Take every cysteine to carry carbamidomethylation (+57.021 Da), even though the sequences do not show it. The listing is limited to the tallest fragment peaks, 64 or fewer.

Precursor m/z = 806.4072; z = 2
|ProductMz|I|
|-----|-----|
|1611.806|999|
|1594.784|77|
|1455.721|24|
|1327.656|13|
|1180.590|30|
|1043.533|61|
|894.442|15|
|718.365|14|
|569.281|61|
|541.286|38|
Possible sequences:
* GVQFHPEVGLTENGK | high, 90%
Modifications: none | Formula: C71H110N20O23 | Monoisotopic mass: 1610.8053 Da | Mass error: -3.4 ppm | Source protein: GMP synthase [glutamine-hydrolyzing] (Gmps, Q3THK7) | Residues: 186-200 | Protein's organism: Mus musculus | Precursor neutral mass: 1610.800 Da | Order not fixed by the main ion series: G1-V2, P6-V8, G9-K15
What each peak is: 541.286 -> a5, 569.281 -> b5, 718.365 -> y7, 894.442 -> b8, 1043.533 -> y10, 1180.590 -> y11, 1327.656 -> y12, 1455.721 -> y13, 1611.806 -> prec

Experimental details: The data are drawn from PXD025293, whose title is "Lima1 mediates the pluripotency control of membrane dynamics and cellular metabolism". Sample species: Mus musculus. Conditions of this sample: treatment: proximity-dependent biotinylation of Lima1 interactors; extract: anti-biotin antibody enrichment of biotinylated peptides. Proteins were subjected to digestion with trypsin. MS/MS acquired on timsTOF Pro. Charge deconvolution was applied to those fragments whose charge was readable.